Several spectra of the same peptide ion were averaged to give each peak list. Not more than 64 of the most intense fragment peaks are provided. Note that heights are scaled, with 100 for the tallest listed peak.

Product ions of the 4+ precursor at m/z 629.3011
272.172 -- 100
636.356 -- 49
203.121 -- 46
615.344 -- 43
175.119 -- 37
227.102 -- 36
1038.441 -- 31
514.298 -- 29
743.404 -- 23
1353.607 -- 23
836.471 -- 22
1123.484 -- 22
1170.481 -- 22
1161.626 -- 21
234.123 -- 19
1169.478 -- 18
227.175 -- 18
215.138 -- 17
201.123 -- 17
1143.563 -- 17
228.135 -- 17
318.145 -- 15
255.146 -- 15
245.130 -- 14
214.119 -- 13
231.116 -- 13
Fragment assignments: y_1 +R at 175.12; y_2 +P at 272.17; y_4 +LE at 514.30; y_5 +T at 615.34; y_6 +Q at 743.40; b_2 +MV at 231.12; b_8 at 1038.44; b_9 +M at 1169.48; b_11 +LA at 1353.61; y_2-NH3 at 255.15; a_2 at 203.12; int(TL) at 215.14; int(EP) at 227.10; int(ML) at 245.13; int(PGY) at 318.15; b_9 M+1 at 1170.48
Ranked matches: {"MVFERDMEMLAPGYTQTLEPR": "fairly confident, 90%"}
Theoretical neutral mass: 2513.1753 Da | From protein: LPS-assembly protein LptD (lptD, P31554) | Position in protein: 491-511 | Species: Escherichia coli

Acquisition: Organism of origin: Escherichia coli. Spectra were acquired by HCD fragmentation.